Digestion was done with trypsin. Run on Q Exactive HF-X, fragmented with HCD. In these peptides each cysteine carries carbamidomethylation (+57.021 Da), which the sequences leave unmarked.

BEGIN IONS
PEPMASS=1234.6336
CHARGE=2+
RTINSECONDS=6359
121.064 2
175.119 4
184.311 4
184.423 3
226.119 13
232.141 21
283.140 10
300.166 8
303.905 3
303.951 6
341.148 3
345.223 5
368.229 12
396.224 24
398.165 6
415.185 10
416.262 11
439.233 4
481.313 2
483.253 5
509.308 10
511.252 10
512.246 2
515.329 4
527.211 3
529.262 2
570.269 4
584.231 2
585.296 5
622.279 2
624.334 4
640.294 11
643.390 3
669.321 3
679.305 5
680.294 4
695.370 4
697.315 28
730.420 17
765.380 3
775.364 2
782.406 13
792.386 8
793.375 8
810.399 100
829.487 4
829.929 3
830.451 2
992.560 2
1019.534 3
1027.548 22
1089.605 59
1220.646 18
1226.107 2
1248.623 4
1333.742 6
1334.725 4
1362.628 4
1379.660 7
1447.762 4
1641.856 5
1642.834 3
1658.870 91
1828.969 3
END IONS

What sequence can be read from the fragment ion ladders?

The neutral mass of the precursor (m/z 1234.6336, 2+) is 2467.253 Da.

y ladder from the C-terminus, baseline water + proton = 19.018:
y1 175.119: +156.101 = R
y2 232.141: +57.022 = G
y3 345.223: +113.082 = L/I
y4 416.262: +71.039 = A
y5 515.329: +99.067 = V
y6 643.390: +128.061 = Q
y7 730.420: +87.030 = S
y8 829.487: +99.067 = V
y9 992.560: +163.073 = Y
y10 1089.605: +97.045 = P
y11 1220.646: +131.041 = M
y12 1333.742: +113.096 = L/I
y 1658.870: +325.128 = an unresolved gap
y 1828.969: +170.099 = possibly A + V, or G + L/I (order not shown)
Subtracting the last y ion from MH+: 639.29 = an unresolved gap

b series, N-terminal end first, starting from the mass of a proton (1.007):
b 415.185: +414.178 = an unresolved gap
b 640.294: +225.109 = possibly P + Q (order not shown)
b 697.315: +57.021 = G
b 810.399: +113.084 = L/I
b 1248.623: +438.224 = an unresolved gap
b 1379.660: +131.037 = M

The steps fix <gap 414.178><gap 225.109>GL<gap 325.128>LMPYVSQVALGR, where a mass stands for residues that they leave open. Read L as L or I.

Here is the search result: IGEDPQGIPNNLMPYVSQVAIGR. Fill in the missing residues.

IGED weighs 414.175, for the gap of 414.178.
PQ weighs 225.111, for the gap of 225.109.
PNN weighs 325.139, for the gap of 325.128.
Its calculated mass is 2467.253 Da, and the precursor gives 2467.253.

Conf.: very strong
Peak identities: [(175.119, "y(1)+"), (226.119, "int PQ"), (232.141, "y(2)+"), (283.140, "int PQG"), (341.148, "int DPQ"), (345.223, "y(3)+"), (396.224, "int PQGI"), (398.165, "int DPQG"), (415.185, "b(4)+"), (416.262, "y(4)+"), (439.233, "int IPNN"), (515.329, "y(5)+"), (570.269, "int PNNLM"), (622.279, "b(6)-H2O+"), (640.294, "b(6)+"), (643.390, "y(6)+"), (669.321, "a(7)+"), (679.305, "b(7)-H2O+"), (680.294, "b(7)-NH3+"), (697.315, "b(7)+"), (730.420, "y(7)+"), (782.406, "a(8)+"), (792.386, "b(8)-H2O+"), (793.375, "b(8)-NH3+"), (810.399, "b(8)+"), (829.487, "y(8)+"), (829.929, "y(15)++"), (992.560, "y(9)+"), (1027.548, "y(19)++"), (1089.605, "y(10)+"), (1220.646, "y(11)+"), (1226.107, "precursor-NH3++"), (1248.623, "b(12)+"), (1333.742, "y(12)+"), (1362.628, "b(13)-NH3+"), (1379.660, "b(13)+"), (1447.762, "y(13)+"), (1641.856, "y(15)-NH3+"), (1658.870, "y(15)+"), (1828.969, "y(17)+")]